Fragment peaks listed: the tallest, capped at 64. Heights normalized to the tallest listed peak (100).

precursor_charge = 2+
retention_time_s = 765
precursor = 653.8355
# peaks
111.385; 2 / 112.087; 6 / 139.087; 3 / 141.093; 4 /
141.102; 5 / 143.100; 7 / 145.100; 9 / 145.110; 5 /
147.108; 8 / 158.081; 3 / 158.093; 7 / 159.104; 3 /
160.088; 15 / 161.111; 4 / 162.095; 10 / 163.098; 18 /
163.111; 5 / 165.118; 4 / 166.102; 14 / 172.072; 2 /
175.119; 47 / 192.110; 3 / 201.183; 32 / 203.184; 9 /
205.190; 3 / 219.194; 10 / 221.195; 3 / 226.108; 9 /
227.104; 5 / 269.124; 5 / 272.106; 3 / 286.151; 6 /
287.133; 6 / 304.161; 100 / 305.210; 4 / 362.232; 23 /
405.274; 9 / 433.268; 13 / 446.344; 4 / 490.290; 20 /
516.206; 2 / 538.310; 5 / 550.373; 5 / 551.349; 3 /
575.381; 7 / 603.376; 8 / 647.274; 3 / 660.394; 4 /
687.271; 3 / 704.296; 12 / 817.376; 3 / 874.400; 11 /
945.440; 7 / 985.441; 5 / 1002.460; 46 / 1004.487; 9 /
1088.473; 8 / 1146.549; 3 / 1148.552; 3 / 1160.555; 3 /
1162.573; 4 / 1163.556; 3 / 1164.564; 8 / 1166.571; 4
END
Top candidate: (itraq8)-GAGLGGGNDER [60%]; (itraq8)-GAGIGGGNDER [40%]
Annotated peaks for the leading candidate: 112.087 is imm(R-NH3) | 158.093 is y1-NH3+ | 172.072 is internal GN | 175.119 is y1+ | 286.151 is y2-H2O+ | 287.133 is y2-NH3+ | 304.161 is y2+ | 305.210 is tag ion | 362.232 is b1+ | 405.274 is a2+ | 433.268 is b2+ | 490.290 is b3+ | 516.206 is y4-NH3+ | 575.381 is a4+ | 603.376 is b4+ | 647.274 is y6+ | 660.394 is b5+ | 687.271 is y7-NH3+ | 704.296 is y7+ | 817.376 is y8+ | 874.400 is y9+ | 945.440 is y10+

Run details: The sample originates from Microcystis aeruginosa. Conditions of this sample: strain: FACHB-905; material: cells; medium: BG-11 with varied phosphorus; time: 7 days; mixed conditions: phosphorus 5.4 mg/L (2 replicates), 0.054 mg/L (3 replicates), 0 mg/L (3 replicates); fraction: SCX fraction 7. Digestion was done with trypsin. The instrument in this experiment was Q Exactive HF; ions were fragmented by HCD.